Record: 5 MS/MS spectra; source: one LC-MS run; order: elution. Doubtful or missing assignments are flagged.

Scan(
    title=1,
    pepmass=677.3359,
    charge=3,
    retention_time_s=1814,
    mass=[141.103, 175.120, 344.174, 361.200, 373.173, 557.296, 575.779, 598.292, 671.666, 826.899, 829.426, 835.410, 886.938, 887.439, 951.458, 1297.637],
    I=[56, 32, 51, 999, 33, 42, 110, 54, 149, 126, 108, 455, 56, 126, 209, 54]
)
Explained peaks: 175.120 y1+ +R, 361.200 y2+ +W, 557.296 y9++, 829.426 y13++, 886.938 y14++ +D, 951.458 y15++ +E, 373.173 b3+ +KED, 835.410 b14++, 344.174 y2-NH3+, 826.899 b14-NH3++, 671.666 parent-NH3+++
Best match: KEDTEK[Carbamidomethyl]ERPVEVGDWR - 15%; else KEDTE[Carbamidomethyl]KERPVEVGDWR - 10%; else KEDTEKE[Carbamidomethyl]RPVEVGDWR - 10%
Localization is not certain.

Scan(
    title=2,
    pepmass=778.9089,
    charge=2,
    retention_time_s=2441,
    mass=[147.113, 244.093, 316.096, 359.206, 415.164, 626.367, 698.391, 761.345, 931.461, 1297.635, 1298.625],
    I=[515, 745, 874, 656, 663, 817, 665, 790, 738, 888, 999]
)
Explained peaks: 147.113 y1+ +K, 931.461 y8+, 244.093 b2+ +[Carbamidomethyl]-GE, 626.367 b5+ +LLR, 1297.635 b11+
Best match: [Carbamidomethyl]-GELLRPSPTC[Carbamidomethyl]EIK - 35%

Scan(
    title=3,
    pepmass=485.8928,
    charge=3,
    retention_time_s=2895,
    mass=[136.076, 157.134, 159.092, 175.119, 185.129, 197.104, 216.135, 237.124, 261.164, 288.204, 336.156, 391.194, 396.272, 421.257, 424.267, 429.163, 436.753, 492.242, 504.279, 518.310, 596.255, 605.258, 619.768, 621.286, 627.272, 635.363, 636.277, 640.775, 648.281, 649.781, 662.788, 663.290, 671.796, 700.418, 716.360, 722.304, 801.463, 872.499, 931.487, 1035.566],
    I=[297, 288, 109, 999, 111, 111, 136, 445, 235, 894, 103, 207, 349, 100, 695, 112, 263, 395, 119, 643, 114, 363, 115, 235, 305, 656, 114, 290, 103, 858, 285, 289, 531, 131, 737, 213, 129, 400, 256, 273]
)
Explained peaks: 175.119 y1+ +R, 391.194 y3+ +SE, 492.242 y4+ +T, 621.286 y5+ +E, 636.277 y10++, 671.796 y11++ +A, 185.129 b2+ +LA, 722.304 b6+, 716.360 y6-H2O+, 627.272 y10-H2O++, 662.788 y11-H2O++, 157.134 a2+, 663.290 y11-H2O++ isotope
Best match: LAEQELIETSER, carrying a calcium ion in place of two protons (+37.947 Da) at an undetermined site - 90%

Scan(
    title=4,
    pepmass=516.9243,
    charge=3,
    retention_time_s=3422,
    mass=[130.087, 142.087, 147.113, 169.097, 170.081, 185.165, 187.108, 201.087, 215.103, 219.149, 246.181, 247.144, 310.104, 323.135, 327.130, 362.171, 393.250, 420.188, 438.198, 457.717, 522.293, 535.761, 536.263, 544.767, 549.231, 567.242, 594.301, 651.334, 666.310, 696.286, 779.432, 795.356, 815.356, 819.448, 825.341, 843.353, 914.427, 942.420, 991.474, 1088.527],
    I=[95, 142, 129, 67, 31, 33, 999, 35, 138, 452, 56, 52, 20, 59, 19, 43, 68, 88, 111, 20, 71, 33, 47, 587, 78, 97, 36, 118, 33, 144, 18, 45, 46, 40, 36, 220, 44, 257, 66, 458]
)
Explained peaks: 147.113 y1+ +K, 246.181 y2+ +V, 393.250 y3+ +F, 522.293 y4+ +E, 651.334 y5+ +E, 779.432 y6+ +K, 991.474 y8+ +D[Dehydrated]D, 1088.527 y9+ +P, 544.767 y9++, 594.301 y10++ +V, 215.103 b2+ +DV, 362.171 b3+ +F, 130.087 y1-NH3+, 535.761 y9-H2O++, 187.108 a2+, 219.149 internal VF-CO, 247.144 internal VF, 310.104 internal PD[Dehydrated]D, 438.198 internal PD[Dehydrated]DK, 567.242 internal PD[Dehydrated]DKE, 696.286 internal PD[Dehydrated]DKEE
Best match: DVFVPD[Dehydrated]DKEEFVK - 45%; else DVFVPDD[Dehydrated]KEEFVK - 45%
Localization is not certain.

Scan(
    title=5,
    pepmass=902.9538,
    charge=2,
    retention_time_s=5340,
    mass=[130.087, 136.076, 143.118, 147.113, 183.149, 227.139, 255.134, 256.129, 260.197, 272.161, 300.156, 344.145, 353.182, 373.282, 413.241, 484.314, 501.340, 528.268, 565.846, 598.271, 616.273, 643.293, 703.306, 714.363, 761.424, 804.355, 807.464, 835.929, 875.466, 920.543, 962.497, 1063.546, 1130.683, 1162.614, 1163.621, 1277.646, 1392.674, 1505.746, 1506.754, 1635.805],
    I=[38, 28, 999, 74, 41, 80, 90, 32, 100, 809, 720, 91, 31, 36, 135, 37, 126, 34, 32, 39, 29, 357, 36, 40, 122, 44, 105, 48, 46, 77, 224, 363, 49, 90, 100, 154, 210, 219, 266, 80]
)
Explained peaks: 147.113 y1+ +K, 260.197 y2+ +I, 373.282 y3+ +I, 501.340 y4+ +Q, 761.424 y6+ +ME, 875.466 y7+ +N, 962.497 y8+ +S, 1063.546 y9+ +T, 1162.614 y10+ +V, 1277.646 y11+ +D, 1392.674 y12+ +D, 1505.746 y13+ +L, 300.156 b2+ +[Carbamidomethyl]-LE, 413.241 b3+ +L, 528.268 b4+ +D, 643.293 b5+ +D, 130.087 y1-NH3+, 484.314 y4-NH3+, 143.118 a1+, 272.161 a2+, 344.145 internal LDD, 1163.621 y10+ isotope, 1506.754 y13+ isotope
Best match: [Carbamidomethyl]-LELDDVTSNMEQIIK - 65%; else LE[Carbamidomethyl]LDDVTSNMEQIIK - 5%
Localization is not certain.

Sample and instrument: Biological source: Mus musculus. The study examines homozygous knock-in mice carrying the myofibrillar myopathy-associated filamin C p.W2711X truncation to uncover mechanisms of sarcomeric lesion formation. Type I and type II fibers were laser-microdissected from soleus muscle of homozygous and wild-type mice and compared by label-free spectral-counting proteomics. Sample details: material: soleus muscle fiber sarcoplasm, laser-microdissected; extract: tryptic digest. Proteolysis: trypsin. Measurements were performed with Q Exactive as the instrument.